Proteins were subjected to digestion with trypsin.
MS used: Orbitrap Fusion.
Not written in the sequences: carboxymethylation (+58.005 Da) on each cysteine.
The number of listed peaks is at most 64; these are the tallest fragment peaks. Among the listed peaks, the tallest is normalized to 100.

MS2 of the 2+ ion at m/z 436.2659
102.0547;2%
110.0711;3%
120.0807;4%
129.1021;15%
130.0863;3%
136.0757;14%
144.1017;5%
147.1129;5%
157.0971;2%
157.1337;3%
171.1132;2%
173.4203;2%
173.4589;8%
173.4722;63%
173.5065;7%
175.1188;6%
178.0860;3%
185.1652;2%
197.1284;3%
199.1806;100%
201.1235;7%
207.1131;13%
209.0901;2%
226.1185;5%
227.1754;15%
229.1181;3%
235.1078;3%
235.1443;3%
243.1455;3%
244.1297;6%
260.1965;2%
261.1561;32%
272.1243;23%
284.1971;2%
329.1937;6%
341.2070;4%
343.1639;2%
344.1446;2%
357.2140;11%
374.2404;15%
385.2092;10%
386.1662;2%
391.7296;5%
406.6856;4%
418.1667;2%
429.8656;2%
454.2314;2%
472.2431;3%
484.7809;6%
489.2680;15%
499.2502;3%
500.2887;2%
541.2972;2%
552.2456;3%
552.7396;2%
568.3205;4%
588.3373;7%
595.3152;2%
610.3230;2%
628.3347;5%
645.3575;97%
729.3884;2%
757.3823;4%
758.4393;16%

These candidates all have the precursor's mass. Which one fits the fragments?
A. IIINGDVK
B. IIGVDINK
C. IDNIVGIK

Selected: B, IIGVDINK. Matched b and y ions stand at 4 for A, 9 for B and 5 for C.

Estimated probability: 99%
Peak identities: 129.1021: y1-H2O; 130.0863: y1-NH3; 147.1129: y1; 157.0971: int. GV; 171.1132: int. IG; 199.1806: a2; 201.1235: int. DI-CO; 227.1754: b2; 229.1181: int. DI; 243.1455: y2-H2O; 244.1297: y2-NH3; 261.1561: y2; 272.1243: int. GVD; 284.1971: b3; 343.1639: int. DIN; 357.2140: y3-NH3; 374.2404: y3; 385.2092: int. IGVD; 472.2431: y4-NH3; 489.2680: y4; 588.3373: y5; 628.3347: y6-NH3; 645.3575: y6; 758.4393: y7